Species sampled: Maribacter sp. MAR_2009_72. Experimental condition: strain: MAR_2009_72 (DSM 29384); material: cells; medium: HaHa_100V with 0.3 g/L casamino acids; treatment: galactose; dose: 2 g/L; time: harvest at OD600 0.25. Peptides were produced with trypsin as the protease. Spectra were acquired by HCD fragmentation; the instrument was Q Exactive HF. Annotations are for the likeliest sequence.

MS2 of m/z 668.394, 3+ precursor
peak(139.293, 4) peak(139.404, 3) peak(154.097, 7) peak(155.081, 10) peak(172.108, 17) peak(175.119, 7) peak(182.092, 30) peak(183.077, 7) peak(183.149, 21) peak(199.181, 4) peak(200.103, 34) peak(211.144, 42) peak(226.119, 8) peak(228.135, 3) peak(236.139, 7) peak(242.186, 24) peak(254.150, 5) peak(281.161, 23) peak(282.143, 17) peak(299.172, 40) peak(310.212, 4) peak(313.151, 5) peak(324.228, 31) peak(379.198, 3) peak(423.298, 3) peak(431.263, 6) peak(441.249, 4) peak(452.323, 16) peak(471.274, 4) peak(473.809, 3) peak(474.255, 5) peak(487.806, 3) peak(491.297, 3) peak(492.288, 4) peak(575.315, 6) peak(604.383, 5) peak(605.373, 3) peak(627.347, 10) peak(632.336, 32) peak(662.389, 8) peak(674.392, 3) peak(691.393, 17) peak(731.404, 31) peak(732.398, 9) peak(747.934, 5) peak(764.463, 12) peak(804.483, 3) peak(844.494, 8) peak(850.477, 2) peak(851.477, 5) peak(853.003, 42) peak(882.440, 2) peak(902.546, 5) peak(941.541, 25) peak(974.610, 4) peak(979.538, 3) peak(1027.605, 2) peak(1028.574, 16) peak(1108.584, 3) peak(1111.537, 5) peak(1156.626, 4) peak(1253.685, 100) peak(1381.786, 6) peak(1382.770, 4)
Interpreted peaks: {"172.108": "a2+", "175.119": "y1+", "182.092": "b2-H2O+", "183.077": "b2-NH3+", "183.149": "internal PL-CO", "200.103": "b2+", "211.144": "internal PL", "226.119": "internal PQ", "242.186": "internal LK", "281.161": "b3-H2O+", "282.143": "b3-NH3+", "299.172": "b3+", "310.212": "internal VPL", "313.151": "internal PQS", "324.228": "internal PLL", "379.198": "b4-NH3+", "423.298": "internal VPLL", "441.249": "internal KPQS", "452.323": "internal PLLK", "471.274": "y9++", "491.297": "b5-H2O+", "575.315": "y5+", "604.383": "b6-H2O+", "627.347": "y12++", "632.336": "y6+", "662.389": "parent-H2O+++", "691.393": "y13++", "731.404": "y7+", "747.934": "y14++", "804.483": "y15++", "844.494": "y8+", "853.003": "y16++", "902.546": "y17++", "941.541": "y9+", "1028.574": "y10+", "1156.626": "y11+", "1253.685": "y12+", "1381.786": "y13+"}
Peptide candidates:
1. QAVPLLKPQSPIVGTGLER (0.99)
Modifications: none | Theoretical neutral mass: 2002.1575 Da | Intensity explained: 84% | Backbone bonds with an ion: 14 of 18 | Order not shown by the fragments: Q1-A2, T15-E18